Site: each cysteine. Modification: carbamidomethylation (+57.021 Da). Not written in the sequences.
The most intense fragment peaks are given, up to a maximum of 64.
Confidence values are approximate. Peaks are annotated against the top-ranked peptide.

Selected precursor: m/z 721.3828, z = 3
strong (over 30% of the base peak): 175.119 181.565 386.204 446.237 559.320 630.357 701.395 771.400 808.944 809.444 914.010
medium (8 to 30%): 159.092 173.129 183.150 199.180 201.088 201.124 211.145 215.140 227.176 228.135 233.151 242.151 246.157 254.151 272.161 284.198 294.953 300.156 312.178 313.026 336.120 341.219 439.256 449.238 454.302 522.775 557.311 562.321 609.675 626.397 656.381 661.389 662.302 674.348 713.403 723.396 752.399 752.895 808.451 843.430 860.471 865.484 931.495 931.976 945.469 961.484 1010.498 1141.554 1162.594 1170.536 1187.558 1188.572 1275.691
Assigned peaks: y13++ isotope 809.444, y1 175.119, y15++ 914.010, y13++ 808.944, y12++ isotope 752.895, y9 1162.594, y3 449.238, y12++ 752.399, y4 562.321, b3 336.120, internal-DPLL 439.256, y2 312.178, y14++ 865.484, y15+++ 609.675, y10 1275.691, y5 661.389
Best hit: YGDPLLDILDTDK(ac)VIHHR 99%
PTMs: acetylation on K13; Calculated mass: 2161.1168 Da; Explained intensity: 28%; Bonds covered: 11 of 17; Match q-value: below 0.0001; Protein match: Phosphatase PSR1 (PSR1, Q07800); Taxon: Saccharomyces cerevisiae

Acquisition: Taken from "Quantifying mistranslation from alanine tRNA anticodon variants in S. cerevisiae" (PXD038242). Source organism: Saccharomyces cerevisiae. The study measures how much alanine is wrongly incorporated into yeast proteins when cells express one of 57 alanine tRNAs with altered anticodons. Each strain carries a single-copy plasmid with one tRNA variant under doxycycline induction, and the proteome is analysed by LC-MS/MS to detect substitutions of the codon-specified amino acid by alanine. Sample details: material: cells; medium: medium lacking leucine and uracil. Proteolysis: trypsin. Note that the data were acquired on Orbitrap Eclipse with HCD fragmentation.